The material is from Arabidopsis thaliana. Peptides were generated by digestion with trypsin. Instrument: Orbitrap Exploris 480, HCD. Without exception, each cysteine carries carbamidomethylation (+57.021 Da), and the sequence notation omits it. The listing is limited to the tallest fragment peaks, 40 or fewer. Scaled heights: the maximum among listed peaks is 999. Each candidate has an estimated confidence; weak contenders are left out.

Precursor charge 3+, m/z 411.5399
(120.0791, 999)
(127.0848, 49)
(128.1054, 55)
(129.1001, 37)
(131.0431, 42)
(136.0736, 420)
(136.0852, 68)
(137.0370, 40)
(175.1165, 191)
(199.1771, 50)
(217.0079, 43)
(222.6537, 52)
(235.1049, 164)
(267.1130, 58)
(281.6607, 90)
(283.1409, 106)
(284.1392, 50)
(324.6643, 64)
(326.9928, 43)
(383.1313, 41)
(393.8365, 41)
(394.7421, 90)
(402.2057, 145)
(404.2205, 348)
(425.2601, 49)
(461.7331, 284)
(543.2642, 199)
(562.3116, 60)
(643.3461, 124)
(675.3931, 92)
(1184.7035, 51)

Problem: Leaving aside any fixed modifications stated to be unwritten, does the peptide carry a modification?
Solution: No reportable modification.

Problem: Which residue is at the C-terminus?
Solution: R = arginine.

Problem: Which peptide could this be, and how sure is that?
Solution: FYDFSEIRR (99%)

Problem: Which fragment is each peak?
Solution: 175.1165 y1; 222.6537 y3^2; 404.2205 y6^2; 461.7331 y7^2; 543.2642 y8^2; 643.3461 y5-NH3; 283.1409 a2; 235.1049 FS internal; 120.0791 F immonium; 136.0736 Y immonium